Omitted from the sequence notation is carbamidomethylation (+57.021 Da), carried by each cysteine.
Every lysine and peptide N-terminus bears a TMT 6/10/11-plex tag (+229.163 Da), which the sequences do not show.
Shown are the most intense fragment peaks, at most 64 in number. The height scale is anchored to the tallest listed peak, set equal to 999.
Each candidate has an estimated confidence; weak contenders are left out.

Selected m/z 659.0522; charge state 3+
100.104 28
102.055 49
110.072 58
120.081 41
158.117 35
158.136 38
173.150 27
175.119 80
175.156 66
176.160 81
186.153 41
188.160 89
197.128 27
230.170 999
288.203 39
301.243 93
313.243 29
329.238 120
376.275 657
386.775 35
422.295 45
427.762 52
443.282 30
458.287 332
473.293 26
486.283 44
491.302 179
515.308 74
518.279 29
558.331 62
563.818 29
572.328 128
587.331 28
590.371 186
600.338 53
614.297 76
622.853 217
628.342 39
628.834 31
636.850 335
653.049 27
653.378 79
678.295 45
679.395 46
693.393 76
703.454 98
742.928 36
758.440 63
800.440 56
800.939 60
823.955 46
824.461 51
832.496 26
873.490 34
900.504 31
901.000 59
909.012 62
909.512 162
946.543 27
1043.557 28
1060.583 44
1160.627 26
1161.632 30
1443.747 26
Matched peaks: {"y1 +K": 376.275, "y2 +D": 491.302, "y3 +V": 590.371, "y4 +I": 703.454, "y5 +E": 832.496, "y6 +N": 946.543, "y7 +N": 1060.583, "y10++ +NKD": 823.955, "b1 +V": 329.238, "b2 +N": 443.282, "b4++ +KD": 458.287, "b5++ +N": 515.308, "b6++ +N": 572.328, "b7++ +E": 636.850, "b8++ +I": 693.393, "b9++ +V": 742.928, "b10++ +D": 800.440, "y2-H2O": 473.293, "y7-NH3": 1043.557, "b6-NH3++": 563.818, "b7-NH3++": 628.342, "a1": 301.243, "parent-H2O+++": 653.049, "parent-NH3+++": 653.378, "internal NKD": 587.331, "E immonium": 102.055, "intact tag": 230.170, "b10++ isotope": 800.939, "y10++ isotope": 824.461}
ID: VNKDNNEIVDK (prob. 99%)
Mods: only the fixed ones; Molecular formula: C77[13C]12H150N19[15N]3O27; Calculated monoisotopic mass: 1974.1354 Da; Explained intensity: 67%; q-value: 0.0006; Protein match: Active breakpoint cluster region-related protein (Abr, Q5SSL4); Precursor neutral mass: 1974.135 Da; Stretches of unproven order: K3-D4

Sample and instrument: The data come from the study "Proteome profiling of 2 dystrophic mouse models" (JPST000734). Organism of origin: Mus musculus. Recorded for this sample: strain: C57BL/6 background; material: tibialis anterior muscle; health: mixed: healthy and Duchenne muscular dystrophy models; multiplexed genotypes: wild type, mdx, mdx52 (3 mice each); fraction: IEF fraction 58. enzyme=trypsin. Fragment spectra were generated by HCD and measured on Q Exactive.